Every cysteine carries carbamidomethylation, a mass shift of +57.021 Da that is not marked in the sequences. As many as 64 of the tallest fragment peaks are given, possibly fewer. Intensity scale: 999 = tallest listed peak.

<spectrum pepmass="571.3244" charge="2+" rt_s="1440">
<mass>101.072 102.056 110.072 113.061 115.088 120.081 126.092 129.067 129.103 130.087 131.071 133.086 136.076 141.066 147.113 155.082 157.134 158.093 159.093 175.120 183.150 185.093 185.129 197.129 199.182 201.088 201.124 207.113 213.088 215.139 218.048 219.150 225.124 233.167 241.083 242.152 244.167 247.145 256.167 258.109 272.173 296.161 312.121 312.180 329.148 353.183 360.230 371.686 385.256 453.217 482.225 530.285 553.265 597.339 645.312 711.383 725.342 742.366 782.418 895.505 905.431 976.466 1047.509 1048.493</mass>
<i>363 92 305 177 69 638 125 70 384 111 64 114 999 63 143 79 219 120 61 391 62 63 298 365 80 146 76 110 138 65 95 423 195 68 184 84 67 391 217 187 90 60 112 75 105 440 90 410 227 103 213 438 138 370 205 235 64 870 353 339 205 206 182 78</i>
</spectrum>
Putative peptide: VFLANPDLPR - almost certain
Mods: none; Monoisotopic mass: 1140.6291 Da; Precursor error: +4.5 ppm; Intensity explained: 27%; Cleavages seen: 7 of 9; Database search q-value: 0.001; Order not fixed by the main ion series: V1-F2, P6-D7
Identified fragments:
ion	m/z
F immonium	120.08
a2	219.15
b2	247.15
y1	175.12
y5	597.34
y7	782.42
y8	895.51
y6	711.38
y3	385.26
y1-NH3	158.09
y2	272.17
b3	360.23

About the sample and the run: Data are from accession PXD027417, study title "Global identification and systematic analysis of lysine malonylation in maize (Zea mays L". Source organism: Zea mays. Digestion enzyme: trypsin. Measured on Q Exactive Plus (HCD).